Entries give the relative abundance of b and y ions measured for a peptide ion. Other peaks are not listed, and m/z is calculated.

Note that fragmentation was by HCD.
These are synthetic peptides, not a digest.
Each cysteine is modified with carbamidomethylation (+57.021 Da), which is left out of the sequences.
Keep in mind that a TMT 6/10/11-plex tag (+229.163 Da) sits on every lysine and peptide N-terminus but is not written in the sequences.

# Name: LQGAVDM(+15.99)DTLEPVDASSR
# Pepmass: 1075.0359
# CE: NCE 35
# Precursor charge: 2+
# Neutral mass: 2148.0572
#ProductMz,norm. int.,assignment
175.119,15,y1
262.151,5,y2
343.254,42,b1
349.183,6,y3
420.220,100,y4
471.313,32,b2
528.334,18,b3
535.247,7,y5
599.371,34,b4
634.315,1,y6
698.440,21,b5
731.368,61,y7
813.467,43,b6
860.411,10,y8
960.502,1,b7
973.495,14,y9
1074.543,55,y10
1075.529,41,b8
1176.577,3,b9
1189.570,11,y11
1289.661,2,b10
1336.605,5,y12
1418.703,6,b11
1451.632,1,y13
1678.759,2,y16
1729.852,2,b14

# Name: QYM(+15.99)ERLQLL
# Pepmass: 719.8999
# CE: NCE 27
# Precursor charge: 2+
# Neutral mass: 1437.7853
#ProductMz,norm. int.,assignment
132.102,3,y1
245.186,17,y2
358.229,47,b1
373.245,5,y3
477.239,20,b5++
521.292,12,b2
533.781,12,b6++
597.811,57,b7++
642.430,22,y5
654.353,100,b8++
668.328,12,b3
771.472,7,y6
918.508,5,y7
1081.571,12,y8

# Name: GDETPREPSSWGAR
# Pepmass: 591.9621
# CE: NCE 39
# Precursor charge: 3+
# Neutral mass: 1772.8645
#ProductMz,norm. int.,assignment
175.119,79,y1
287.192,5,b1
303.178,16,y3
380.690,16,y7++
402.219,100,b2
443.235,42,b6++
489.257,11,y4
507.756,26,b7++
531.261,63,b3
571.789,32,y10++
576.289,16,y5
599.799,5,b9++
622.313,37,y11++
632.309,53,b4
643.315,21,b10++
663.321,16,y6
686.834,53,y12++
736.354,11,b11++
760.374,74,y7
764.865,32,b12++
800.384,16,b13++
889.416,16,y8

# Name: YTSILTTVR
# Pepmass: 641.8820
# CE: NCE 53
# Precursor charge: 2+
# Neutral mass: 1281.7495
#ProductMz,norm. int.,assignment
175.119,98,y1
274.187,15,y2
375.235,6,y3
393.234,45,b1
476.283,11,y4
494.281,43,b2
581.313,100,b3
589.367,3,y5
694.397,28,b4
702.451,2,y6
789.483,2,y7
807.481,6,b5
890.531,4,y8

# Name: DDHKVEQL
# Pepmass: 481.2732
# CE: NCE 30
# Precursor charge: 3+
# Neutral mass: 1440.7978
#ProductMz,norm. int.,assignment
132.102,10,y1
260.160,17,y2
299.145,25,b3++
345.197,10,b1
389.203,4,y3
460.224,13,b2
477.774,100,b4++
488.271,1,y4
491.798,3,y6++
527.308,69,b5++
549.311,3,y7++
591.830,97,b6++
597.283,1,b3
655.859,18,b7++
845.529,1,y5

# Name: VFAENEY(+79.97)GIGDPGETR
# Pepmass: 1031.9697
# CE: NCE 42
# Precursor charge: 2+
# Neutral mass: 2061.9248
#ProductMz,norm. int.,assignment
175.119,17,y1
276.167,34,y2
329.239,31,b1
405.209,1,y3
462.231,1,y4
476.307,19,b2
547.344,10,b3
559.283,100,y5
676.387,7,b4
790.430,4,b5
919.472,3,b6

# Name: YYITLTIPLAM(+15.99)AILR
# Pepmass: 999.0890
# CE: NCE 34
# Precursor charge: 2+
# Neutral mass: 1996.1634
#ProductMz,norm. int.,assignment
175.119,32,y1
288.203,5,y2
393.234,92,b1
401.287,4,y3
472.324,12,y4
556.297,100,b2
669.381,64,b3
770.429,52,b4
883.513,38,b5
900.534,18,y8
984.560,49,b6
1013.618,5,y9
1097.644,30,b7
1114.665,9,y10
1194.697,2,b8
1227.749,5,y11
1307.781,4,b9
1328.797,11,y12
1441.881,6,y13
1604.944,5,y14
1823.059,1,b14

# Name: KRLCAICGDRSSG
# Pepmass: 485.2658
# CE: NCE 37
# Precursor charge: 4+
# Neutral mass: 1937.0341
#ProductMz,norm. int.,assignment
163.071,13,y2
248.515,11,b2+++
339.553,15,b4+++
363.232,18,b5+++
369.645,9,y7++
400.927,18,b6+++
406.204,30,y4
428.810,18,b3++
454.270,10,b7+++
473.277,7,b8+++
508.826,17,b4++
511.620,35,b9+++
521.231,11,y5
544.344,25,b5++
578.253,59,y6
600.886,15,b6++
738.284,100,y7
766.926,13,b9++
851.368,15,y8
922.405,7,y9